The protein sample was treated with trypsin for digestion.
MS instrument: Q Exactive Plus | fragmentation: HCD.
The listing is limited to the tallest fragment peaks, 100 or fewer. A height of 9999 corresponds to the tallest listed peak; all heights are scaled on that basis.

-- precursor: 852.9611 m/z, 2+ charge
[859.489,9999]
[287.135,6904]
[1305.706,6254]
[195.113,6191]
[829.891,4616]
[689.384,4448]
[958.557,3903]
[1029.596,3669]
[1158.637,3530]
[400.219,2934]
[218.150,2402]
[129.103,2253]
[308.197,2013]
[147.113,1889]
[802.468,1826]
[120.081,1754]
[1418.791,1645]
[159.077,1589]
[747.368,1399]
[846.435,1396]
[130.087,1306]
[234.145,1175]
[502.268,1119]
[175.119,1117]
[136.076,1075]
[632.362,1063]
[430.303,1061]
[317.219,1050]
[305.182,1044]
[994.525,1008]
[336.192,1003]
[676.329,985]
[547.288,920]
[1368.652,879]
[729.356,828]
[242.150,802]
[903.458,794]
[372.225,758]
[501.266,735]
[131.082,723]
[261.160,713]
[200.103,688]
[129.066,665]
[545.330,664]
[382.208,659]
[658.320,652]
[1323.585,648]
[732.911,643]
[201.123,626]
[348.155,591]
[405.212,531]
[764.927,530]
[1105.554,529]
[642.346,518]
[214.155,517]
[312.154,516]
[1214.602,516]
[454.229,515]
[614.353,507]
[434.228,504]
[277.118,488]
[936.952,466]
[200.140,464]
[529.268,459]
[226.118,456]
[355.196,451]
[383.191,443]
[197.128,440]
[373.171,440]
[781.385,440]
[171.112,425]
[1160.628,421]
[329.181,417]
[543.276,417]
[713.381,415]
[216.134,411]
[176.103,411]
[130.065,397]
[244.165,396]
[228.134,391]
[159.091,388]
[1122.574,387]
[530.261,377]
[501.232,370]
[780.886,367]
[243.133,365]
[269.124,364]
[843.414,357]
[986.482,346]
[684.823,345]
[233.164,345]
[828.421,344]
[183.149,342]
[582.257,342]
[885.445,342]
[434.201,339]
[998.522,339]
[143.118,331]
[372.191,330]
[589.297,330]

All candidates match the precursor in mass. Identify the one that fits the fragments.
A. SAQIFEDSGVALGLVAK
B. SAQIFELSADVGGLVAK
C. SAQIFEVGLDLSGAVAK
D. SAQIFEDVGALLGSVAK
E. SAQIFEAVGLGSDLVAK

SAQIFEAVGLGSDLVAK, option E. Totals of matched b and y ions: 13 for A, 13 for B, 12 for C, 12 for D and 22 for E.

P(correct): 99%
Ion assignments: {"120.081": "F immonium", "129.103": "y1-H2O", "130.087": "y1-NH3", "131.082": "a2", "143.118": "int AV-CO", "147.113": "y1", "159.077": "b2", "171.112": "int AV", "200.103": "int AQ", "200.140": "y2-H2O", "201.123": "y2-NH3", "214.155": "int QI-CO", "218.150": "y2", "228.134": "int AVG", "233.164": "int IF-CO", "242.150": "int QI", "261.160": "int IF", "269.124": "b3-H2O", "277.118": "int FE", "287.135": "b3", "317.219": "y3", "348.155": "int FEA", "372.225": "a4", "373.171": "int LGSD", "382.208": "b4-H2O", "383.191": "b4-NH3", "400.219": "b4", "430.303": "y4", "530.261": "b5-NH3", "545.330": "y5", "547.288": "b5", "614.353": "y6-H2O", "632.362": "y6", "658.320": "b6-H2O", "676.329": "b6", "689.384": "y7", "729.356": "b7-H2O", "747.368": "b7", "764.927": "y15-H2O^2", "802.468": "y8", "828.421": "b8-H2O", "846.435": "b8", "859.489": "y9", "885.445": "b9-H2O", "903.458": "b9", "958.557": "y10", "998.522": "b10-H2O", "1029.596": "y11", "1158.637": "y12", "1305.706": "y13", "1418.791": "y14"}